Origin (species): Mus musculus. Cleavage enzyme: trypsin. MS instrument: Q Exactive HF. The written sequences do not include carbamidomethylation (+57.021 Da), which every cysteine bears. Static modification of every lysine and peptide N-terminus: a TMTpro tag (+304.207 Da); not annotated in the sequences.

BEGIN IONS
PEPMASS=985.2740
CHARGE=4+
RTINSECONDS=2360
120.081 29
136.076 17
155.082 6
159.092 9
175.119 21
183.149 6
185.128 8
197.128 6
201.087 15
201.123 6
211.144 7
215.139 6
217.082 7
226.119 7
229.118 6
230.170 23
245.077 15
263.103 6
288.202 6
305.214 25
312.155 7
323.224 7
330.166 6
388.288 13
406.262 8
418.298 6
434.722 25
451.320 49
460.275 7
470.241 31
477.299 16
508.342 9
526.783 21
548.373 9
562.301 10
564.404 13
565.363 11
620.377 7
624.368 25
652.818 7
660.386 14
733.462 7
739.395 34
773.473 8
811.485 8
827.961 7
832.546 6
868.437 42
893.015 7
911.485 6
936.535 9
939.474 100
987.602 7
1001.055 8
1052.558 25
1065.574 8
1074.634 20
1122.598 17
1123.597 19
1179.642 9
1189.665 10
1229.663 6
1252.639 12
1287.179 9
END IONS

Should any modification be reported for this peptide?
No modifications to list.

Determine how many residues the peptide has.
Number of residues: 29.

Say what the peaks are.
175.119 = y1 +R, 288.202 = y2 +L, 660.386 = y5 +MQL, 773.473 = y6 +I, 987.602 = y8 +TL, 1074.634 = y9 +S, 1189.665 = y10 +D, 811.485 = y11++ +K, 893.015 = y12++ +Y, 936.535 = y13++ +S, 1001.055 = y14++ +E, 1065.574 = y15++ +E, 1122.598 = y16++ +N, 1229.663 = y18++ +TL, 1287.179 = y19++ +D, 406.262 = b1 +T, 477.299 = b2 +A, 624.368 = b3 +F, 739.395 = b4 +D, 868.437 = b5 +E, 939.474 = b6 +A, 1052.558 = b7 +I, 1123.597 = b8 +A, 1252.639 = b9 +E, 911.485 = a6, 185.128 = AI internal, 197.128 = TL-H2O internal, 201.087 = EA internal, 201.123 = LD-CO internal, 215.139 = TL internal, 217.082 = DT internal, 229.118 = LD internal, 245.077 = DE internal, 263.103 = FD internal, 312.155 = LDT-H2O internal, 330.166 = LDT internal, 120.081 = imm. F, 136.076 = imm. Y, 305.214 = cleaved tag

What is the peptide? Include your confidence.
TAFDEAIAELDTLNEESYKDSTLIMQLLR [firm, 99%]